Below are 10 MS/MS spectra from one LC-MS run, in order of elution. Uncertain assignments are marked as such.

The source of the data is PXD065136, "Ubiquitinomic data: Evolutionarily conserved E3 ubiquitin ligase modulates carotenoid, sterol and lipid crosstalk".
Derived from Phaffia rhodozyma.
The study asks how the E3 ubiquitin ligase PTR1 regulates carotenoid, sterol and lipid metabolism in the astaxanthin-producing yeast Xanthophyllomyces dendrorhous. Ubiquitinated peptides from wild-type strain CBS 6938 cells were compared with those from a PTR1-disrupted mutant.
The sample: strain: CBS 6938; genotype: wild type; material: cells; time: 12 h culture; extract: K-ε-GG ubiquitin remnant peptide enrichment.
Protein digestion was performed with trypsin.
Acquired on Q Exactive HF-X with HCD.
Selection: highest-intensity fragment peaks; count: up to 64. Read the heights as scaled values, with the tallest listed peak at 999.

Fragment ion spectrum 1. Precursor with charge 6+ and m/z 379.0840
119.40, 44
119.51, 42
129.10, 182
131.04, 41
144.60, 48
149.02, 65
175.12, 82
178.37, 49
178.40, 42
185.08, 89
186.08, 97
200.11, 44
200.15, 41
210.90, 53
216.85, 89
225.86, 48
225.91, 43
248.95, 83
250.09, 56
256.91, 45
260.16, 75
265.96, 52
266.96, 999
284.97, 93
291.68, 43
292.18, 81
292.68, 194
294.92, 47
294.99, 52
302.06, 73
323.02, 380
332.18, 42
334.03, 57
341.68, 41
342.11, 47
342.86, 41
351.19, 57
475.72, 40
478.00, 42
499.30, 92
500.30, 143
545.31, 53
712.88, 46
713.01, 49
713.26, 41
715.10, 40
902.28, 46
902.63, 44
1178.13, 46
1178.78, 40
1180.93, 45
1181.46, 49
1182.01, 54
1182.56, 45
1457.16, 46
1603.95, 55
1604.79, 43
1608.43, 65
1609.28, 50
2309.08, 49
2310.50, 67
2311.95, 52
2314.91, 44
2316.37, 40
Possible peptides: no confident match

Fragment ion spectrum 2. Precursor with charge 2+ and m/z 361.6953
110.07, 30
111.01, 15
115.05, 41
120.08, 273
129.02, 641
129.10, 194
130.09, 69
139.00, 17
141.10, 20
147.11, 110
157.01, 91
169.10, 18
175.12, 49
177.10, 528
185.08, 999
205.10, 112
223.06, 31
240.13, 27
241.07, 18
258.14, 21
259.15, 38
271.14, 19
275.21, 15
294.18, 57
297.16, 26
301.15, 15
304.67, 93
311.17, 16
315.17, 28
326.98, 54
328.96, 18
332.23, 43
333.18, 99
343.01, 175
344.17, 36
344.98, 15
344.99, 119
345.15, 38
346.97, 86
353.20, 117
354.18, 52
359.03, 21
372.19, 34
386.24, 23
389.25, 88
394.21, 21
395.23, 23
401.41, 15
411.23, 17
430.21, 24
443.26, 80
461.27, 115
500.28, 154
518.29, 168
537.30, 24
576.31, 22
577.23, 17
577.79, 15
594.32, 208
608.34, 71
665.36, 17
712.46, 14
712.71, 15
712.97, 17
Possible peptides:
1. GGFEGKK: high, 95%
Stretches of unproven order: none
Peaks accounted for: 120.08 (F immonium) | 129.10 (y1-H2O) | 461.27 (y4) | 147.11 (y1) | 333.18 (y6++) | 304.67 (y5++) | 443.26 (y4-H2O) | 608.34 (y5) | 130.09 (y1-NH3) | 332.23 (y3) | 115.05 (b2) | 665.36 (y6) | 275.21 (y2)
Probable second peptide in the scan: KGAATFK (2+, m/z 361.71): 294.18 (y2) | 395.23 (y3) | 537.30 (y5) | 576.31 (b6) | 594.32 (y6)

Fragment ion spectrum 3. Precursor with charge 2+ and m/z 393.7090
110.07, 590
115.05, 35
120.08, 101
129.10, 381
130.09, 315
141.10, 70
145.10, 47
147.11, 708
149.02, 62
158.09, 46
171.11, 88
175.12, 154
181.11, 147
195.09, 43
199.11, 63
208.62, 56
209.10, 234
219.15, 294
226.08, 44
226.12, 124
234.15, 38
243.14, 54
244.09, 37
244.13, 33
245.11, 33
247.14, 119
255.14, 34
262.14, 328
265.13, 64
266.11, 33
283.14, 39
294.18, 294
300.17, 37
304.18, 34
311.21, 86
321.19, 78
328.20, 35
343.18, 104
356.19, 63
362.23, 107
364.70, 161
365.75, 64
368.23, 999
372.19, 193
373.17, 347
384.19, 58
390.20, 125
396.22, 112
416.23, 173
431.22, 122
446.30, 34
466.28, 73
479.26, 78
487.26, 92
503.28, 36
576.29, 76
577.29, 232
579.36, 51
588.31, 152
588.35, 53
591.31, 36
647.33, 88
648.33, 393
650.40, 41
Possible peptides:
1. TPTAPGSR: moderate, 80%
Peaks accounted for: 416.23 (y4) | 175.12 (y1) | 588.31 (y6) | 343.18 (y7++) | 487.26 (y5) | 171.11 (a2) | 199.11 (b2) | 208.62 (y4++) | 158.09 (y1-NH3)

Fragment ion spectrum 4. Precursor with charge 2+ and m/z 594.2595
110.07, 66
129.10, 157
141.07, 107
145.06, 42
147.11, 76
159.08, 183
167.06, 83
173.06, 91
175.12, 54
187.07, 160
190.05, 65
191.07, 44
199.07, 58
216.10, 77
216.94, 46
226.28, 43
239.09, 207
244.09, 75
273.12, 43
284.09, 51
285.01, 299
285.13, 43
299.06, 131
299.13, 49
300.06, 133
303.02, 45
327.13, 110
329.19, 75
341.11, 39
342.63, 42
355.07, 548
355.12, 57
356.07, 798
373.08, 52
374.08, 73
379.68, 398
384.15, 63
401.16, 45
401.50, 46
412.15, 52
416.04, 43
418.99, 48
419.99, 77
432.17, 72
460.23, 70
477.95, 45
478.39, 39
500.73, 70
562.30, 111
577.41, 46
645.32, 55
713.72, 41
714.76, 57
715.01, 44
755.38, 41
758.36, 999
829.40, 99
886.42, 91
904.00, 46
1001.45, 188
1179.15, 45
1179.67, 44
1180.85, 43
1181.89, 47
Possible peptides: no reliable match

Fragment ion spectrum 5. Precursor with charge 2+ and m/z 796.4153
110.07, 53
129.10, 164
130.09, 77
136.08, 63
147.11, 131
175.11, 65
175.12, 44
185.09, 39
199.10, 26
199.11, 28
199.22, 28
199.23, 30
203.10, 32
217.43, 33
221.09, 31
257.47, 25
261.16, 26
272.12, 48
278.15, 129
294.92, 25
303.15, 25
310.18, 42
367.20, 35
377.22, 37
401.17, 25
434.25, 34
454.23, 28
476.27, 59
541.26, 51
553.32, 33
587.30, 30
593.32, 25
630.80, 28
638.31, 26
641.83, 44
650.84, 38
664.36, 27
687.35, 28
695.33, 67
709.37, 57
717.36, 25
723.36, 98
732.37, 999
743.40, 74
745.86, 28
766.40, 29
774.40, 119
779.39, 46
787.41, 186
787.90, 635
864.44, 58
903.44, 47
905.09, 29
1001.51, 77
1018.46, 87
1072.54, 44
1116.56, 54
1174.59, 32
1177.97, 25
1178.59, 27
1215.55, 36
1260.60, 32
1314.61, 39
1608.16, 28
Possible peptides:
1. YRRPTTYISSGYK: high, 95%
Stretches of unproven order: Y1-R3, P4-I8
Peaks accounted for: 787.90 (p-NH3++) | 787.41 (p-H2O++) | 129.10 (y1-H2O) | 147.11 (y1) | 723.36 (b12++) | 130.09 (y1-NH3) | 136.08 (Y immonium) | 476.27 (b3) | 1116.56 (y10) | 541.26 (y5) | 641.83 (b11++) | 310.18 (y2) | 367.20 (y3) | 454.23 (y4) | 303.15 (b2-NH3)

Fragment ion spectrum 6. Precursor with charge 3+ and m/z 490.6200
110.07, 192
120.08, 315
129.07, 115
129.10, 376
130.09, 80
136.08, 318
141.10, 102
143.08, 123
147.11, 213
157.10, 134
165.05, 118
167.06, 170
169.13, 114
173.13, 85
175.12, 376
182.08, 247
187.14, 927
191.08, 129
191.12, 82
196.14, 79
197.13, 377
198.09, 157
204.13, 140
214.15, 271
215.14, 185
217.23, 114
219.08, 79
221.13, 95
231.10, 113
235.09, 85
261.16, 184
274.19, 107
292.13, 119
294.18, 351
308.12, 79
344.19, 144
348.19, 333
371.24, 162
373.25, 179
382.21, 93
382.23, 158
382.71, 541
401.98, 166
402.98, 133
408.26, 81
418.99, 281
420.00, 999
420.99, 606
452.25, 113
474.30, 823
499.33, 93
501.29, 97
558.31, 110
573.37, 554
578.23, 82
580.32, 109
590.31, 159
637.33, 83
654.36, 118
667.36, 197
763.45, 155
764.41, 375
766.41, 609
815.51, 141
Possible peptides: no reliable match

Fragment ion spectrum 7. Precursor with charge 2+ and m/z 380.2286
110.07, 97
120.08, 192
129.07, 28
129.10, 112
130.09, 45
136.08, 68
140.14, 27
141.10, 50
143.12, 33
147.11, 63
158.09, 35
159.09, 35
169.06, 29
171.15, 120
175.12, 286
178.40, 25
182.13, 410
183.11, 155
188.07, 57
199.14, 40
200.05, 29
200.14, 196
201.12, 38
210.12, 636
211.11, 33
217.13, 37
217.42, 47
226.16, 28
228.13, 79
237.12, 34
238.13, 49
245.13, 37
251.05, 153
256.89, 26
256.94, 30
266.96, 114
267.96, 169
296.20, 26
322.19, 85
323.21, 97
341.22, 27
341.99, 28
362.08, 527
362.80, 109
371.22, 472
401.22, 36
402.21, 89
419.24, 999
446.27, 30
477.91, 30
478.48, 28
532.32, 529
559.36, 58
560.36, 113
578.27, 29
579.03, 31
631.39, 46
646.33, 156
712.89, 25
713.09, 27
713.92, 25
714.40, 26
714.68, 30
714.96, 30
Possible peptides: not identified

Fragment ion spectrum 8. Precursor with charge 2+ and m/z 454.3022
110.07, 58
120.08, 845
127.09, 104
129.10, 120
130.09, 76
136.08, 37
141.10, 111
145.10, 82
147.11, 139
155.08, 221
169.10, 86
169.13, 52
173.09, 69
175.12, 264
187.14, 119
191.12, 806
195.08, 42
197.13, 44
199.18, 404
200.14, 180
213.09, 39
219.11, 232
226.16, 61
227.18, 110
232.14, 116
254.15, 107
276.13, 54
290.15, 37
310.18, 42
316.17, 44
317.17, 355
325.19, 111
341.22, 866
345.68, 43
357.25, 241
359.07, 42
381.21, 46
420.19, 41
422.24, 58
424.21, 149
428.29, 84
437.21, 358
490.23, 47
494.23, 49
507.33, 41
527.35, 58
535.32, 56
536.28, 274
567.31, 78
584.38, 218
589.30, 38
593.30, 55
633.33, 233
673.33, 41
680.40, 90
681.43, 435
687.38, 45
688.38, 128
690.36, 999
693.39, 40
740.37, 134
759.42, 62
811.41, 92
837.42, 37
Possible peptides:
1. LLPGVAPLK: high, 95%
Stretches of unproven order: P7-L8
Peaks accounted for: 341.22 (y7++) | 681.43 (y7) | 199.18 (a2) | 357.25 (y3) | 584.38 (y6) | 147.11 (y1) | 129.10 (y1-H2O) | 325.19 (int PGVA) | 227.18 (b2) | 254.15 (int PGV) | 428.29 (y4) | 130.09 (y1-NH3) | 527.35 (y5) | 422.24 (int PGVAP) | 535.32 (int PGVAPL)
Probable second peptide in the scan: AFGPVFDR (2+, m/z 454.73): 175.12 (y1) | 219.11 (b2) | 276.13 (b3) | 290.15 (y2) | 437.21 (y3) | 536.28 (y4) | 633.33 (y5) | 690.36 (y6) | 837.42 (y7)

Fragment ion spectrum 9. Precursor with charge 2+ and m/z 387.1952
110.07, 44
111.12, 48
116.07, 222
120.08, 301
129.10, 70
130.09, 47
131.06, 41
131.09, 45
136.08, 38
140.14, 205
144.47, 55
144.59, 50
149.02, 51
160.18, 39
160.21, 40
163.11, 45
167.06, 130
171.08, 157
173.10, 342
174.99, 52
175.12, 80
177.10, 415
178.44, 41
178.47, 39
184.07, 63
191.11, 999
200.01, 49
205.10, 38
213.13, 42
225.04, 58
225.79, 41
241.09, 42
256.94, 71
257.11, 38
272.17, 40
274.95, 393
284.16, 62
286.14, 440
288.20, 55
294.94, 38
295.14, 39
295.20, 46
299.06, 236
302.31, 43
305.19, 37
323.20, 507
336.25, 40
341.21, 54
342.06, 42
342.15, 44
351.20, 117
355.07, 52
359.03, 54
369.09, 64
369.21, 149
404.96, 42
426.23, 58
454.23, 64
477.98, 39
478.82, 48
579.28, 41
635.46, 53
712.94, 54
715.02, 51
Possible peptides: unassigned

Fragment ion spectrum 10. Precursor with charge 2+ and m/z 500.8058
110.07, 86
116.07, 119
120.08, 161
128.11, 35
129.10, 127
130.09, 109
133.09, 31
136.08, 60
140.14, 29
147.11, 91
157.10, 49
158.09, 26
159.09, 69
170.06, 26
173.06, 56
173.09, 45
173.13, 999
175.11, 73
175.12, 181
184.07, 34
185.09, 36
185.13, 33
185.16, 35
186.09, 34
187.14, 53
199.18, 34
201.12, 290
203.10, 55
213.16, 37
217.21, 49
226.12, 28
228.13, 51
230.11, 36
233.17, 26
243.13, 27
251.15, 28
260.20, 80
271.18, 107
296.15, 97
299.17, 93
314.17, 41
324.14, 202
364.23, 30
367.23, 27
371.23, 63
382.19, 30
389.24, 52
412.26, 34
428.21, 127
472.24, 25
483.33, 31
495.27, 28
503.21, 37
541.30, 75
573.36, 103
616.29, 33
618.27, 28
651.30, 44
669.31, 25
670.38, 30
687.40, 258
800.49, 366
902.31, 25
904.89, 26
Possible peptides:
1. SIINALEIK: high, 95%
Stretches of unproven order: S1-I2, A5-L6
Peaks accounted for: 173.13 (a2) | 800.49 (y7) | 201.12 (b2) | 687.40 (y6) | 129.10 (y1-H2O) | 428.21 (int NALE) | 130.09 (y1-NH3) | 573.36 (y5) | 299.17 (int INA) | 147.11 (y1) | 260.20 (y2) | 371.23 (y3-H2O) | 389.24 (y3) | 228.13 (int IN) | 314.17 (int ALE) | 186.09 (int NA) | 412.26 (int IINA) | 185.13 (int AL) | 670.38 (y6-NH3) | 243.13 (int LE) | 158.09 (int NA-CO)